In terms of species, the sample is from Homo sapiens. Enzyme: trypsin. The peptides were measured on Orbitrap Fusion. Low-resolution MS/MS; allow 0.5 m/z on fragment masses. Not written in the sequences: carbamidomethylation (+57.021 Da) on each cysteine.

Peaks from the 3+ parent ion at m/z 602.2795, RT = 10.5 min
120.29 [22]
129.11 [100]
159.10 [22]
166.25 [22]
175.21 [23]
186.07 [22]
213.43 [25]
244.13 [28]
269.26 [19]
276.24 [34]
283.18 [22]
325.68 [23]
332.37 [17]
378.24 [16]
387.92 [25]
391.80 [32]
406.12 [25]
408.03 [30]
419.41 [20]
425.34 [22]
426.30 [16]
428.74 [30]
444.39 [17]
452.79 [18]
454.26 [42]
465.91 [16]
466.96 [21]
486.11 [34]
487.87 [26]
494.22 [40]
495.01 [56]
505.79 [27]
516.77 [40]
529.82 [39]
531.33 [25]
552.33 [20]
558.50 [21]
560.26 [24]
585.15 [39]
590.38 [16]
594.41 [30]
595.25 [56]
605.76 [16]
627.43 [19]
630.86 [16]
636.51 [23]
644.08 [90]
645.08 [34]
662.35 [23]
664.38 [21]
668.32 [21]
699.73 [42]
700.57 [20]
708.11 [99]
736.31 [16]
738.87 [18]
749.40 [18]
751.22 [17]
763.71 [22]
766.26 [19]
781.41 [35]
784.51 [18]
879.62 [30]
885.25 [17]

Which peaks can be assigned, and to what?
175.21 y_1+ +R; 166.25 y_2++ +R; 465.91 y_9++; 494.22 y_10++ +G; 529.82 y_11++ +A; 594.41 y_12++ +E; 644.08 y_13++ +V; 708.11 y_14++ +Q; 781.41 y_15++ +M[Oxidation]; 244.13 b_3+ +GGE; 466.96 b_10++; 668.32 y_6-NH3+

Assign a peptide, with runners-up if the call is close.
GGEM[Oxidation]QVEAGGTSPAGERR (prob. 0.99)